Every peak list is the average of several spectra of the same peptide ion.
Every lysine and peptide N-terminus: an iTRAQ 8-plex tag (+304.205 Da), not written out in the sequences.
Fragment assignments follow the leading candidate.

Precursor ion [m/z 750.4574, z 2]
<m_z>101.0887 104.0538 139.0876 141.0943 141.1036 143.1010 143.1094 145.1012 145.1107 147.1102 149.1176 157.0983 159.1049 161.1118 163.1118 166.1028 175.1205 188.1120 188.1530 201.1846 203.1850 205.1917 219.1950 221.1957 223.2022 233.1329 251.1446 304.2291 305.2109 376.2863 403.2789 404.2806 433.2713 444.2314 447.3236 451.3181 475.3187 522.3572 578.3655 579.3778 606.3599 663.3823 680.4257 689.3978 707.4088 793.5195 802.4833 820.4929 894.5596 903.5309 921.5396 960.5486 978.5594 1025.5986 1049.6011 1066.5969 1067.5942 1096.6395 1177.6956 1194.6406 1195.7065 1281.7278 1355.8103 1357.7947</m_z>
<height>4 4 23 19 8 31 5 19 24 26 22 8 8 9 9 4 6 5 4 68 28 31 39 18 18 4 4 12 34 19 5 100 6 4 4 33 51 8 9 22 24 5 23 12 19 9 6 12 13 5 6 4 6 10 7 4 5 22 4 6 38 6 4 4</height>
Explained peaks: 451.3181 -> y1, 522.3572 -> y2, 579.3778 -> y3, 680.4257 -> y4, 894.5596 -> y6, 1025.5986 -> y7, 1096.6395 -> y8, 404.2806 -> b1, 475.3187 -> b2, 606.3599 -> b3, 707.4088 -> b4, 820.4929 -> b5, 921.5396 -> b6, 978.5594 -> b7, 1049.6011 -> b8, 689.3978 -> b4-H2O, 802.4833 -> b5-H2O, 903.5309 -> b6-H2O, 960.5486 -> b7-H2O, 376.2863 -> a1, 447.3236 -> a2, 578.3655 -> a3, 104.0538 -> immonium M, 305.2109 -> tag ion
Interpretation: VAMTLTGAK
Reliability: 0.99
Chemical formula: C52[13C]14H118N16[15N]2O18S; Bonds covered: 8 of 8; Organism: Escherichia coli

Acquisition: Species of origin: Escherichia coli. Fragmentation mode: HCD.